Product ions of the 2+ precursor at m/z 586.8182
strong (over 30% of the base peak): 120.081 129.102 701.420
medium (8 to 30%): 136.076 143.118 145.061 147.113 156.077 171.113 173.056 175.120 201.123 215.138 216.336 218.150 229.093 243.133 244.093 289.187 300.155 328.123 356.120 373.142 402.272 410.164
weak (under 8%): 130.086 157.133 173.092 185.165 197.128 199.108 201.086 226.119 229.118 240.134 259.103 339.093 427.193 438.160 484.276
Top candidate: SGNNVGLELAAK
Assignment confidence: very strong, 99%
Modified residues: none
Mass error: +1.8 ppm
Explained intensity: 50%
Bond coverage: 8 of 11
Source protein: Mitochondrial outer membrane protein porin (AA0117_g10459, A0A177DGE7)
Order not fixed by the main ion series: S1-G2, G6-E8
Annotated peaks:
147.113 → y1
218.150 → y2
289.187 → y3
402.272 → y4
701.420 → y7
145.061 → b2
259.103 → b3
373.142 → b4
129.102 → y1-H2O
130.086 → y1-NH3
201.123 → y2-NH3
356.120 → b4-NH3
300.155 → internal GLE

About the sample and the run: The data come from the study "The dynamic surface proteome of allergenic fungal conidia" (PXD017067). Sample conditions: organism: Alternaria alternata; material: resting conidia. Cleaved with trypsin. Instrument for these spectra: Q Exactive.